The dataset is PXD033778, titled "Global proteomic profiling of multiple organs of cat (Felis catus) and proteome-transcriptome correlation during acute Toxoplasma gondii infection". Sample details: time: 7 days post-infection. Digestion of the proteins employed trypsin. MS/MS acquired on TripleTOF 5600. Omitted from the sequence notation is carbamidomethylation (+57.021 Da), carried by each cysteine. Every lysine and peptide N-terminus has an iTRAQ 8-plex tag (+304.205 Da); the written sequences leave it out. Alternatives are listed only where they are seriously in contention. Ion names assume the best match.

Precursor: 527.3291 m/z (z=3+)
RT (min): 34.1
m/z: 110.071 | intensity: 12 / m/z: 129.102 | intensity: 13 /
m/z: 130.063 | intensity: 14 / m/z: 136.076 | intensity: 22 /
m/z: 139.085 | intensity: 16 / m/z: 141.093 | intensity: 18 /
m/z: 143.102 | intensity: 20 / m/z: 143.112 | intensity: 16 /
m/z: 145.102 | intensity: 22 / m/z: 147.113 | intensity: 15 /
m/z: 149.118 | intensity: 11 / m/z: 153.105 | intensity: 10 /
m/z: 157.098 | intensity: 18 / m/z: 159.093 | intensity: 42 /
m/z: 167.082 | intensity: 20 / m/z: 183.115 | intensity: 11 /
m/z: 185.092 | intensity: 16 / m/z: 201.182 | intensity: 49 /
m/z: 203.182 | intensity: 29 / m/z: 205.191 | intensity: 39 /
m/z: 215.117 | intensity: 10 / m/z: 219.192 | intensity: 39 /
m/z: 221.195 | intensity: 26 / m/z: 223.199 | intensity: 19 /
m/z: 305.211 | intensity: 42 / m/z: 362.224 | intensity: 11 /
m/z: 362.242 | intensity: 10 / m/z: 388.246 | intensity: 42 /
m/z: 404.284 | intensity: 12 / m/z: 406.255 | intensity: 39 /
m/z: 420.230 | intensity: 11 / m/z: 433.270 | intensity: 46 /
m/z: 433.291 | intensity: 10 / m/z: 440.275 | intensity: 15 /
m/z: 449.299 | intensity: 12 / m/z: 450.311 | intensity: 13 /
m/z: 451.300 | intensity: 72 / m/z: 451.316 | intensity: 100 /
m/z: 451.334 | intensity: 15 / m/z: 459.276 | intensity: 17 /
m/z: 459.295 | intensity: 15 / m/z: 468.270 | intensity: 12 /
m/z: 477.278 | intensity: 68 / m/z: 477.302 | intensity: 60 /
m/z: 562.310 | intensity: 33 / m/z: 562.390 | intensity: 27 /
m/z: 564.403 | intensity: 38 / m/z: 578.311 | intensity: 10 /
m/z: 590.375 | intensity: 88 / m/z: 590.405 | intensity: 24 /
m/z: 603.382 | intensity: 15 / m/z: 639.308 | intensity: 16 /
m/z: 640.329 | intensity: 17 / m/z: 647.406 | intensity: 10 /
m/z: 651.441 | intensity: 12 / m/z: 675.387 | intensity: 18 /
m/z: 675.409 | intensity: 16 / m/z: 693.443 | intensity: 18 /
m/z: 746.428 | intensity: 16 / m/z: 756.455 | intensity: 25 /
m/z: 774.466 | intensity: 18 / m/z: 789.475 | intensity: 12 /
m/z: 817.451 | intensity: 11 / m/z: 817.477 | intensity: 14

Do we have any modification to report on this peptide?
No, none to report.

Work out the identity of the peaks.
y1+ +K: 451.316
y2+ +L: 564.403
y3+ +E: 693.443
b1+ +T: 406.255
b2+ +A: 477.302
b3+ +L: 590.375
b5+ +PS: 774.466
b2-H2O+: 459.295
b5-H2O+: 756.455
a2+: 449.299
a3+: 562.390
tag ion: 305.211

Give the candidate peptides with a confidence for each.
TALPSLELK [99%]

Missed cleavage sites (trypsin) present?
No.

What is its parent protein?
Mitochondrial ATP synthase regulatory component factor B (DMAC2L, A0ABI7WN93), residues 188 to 196.